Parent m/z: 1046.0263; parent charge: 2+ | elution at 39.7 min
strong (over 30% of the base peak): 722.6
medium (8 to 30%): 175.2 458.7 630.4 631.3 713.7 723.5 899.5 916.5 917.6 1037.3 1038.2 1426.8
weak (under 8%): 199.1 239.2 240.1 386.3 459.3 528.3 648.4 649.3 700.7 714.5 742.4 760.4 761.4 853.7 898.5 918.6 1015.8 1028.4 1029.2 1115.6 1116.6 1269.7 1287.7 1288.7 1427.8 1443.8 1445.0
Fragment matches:
175.2	y(1) +R
916.5	y(9)
458.7	y(9)²⁺
1443.8	y(14)
722.6	y(14)²⁺
853.7	y(16)²⁺ +FD
386.3	b(3) +QKE
648.4	b(5) +FD
760.4	b(14)²⁺
898.5	y(9)-H2O
899.5	y(9)-NH3
1115.6	y(11)-NH3
1426.8	y(14)-NH3
713.7	y(14)-H2O²⁺
239.2	b(2)-H2O
240.1	b(2)-NH3
630.4	b(5)-H2O
1037.3	prec-H2O²⁺
917.6	y(9) M+1
1116.6	y(11)-NH3 M+1
1427.8	y(14)-NH3 M+1
1445.0	y(14) M+1
Top candidate: QKEFDPTITDGSLSGPSRR
Estimated confidence: 0.90
PTMs: none
Molecular formula: C88H143N27O32
Mass error: -0.6 ppm
Share of listed intensity explained: 74%
Backbone bonds with an ion: 5 of 18
Protein's organism: Mus musculus
Precursor neutral mass: 2090.038 Da

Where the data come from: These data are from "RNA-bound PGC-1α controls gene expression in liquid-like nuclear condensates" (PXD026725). The biological material was derived from Mus musculus. Enzyme: trypsin. Expect fragment mass errors of up to 0.5 m/z.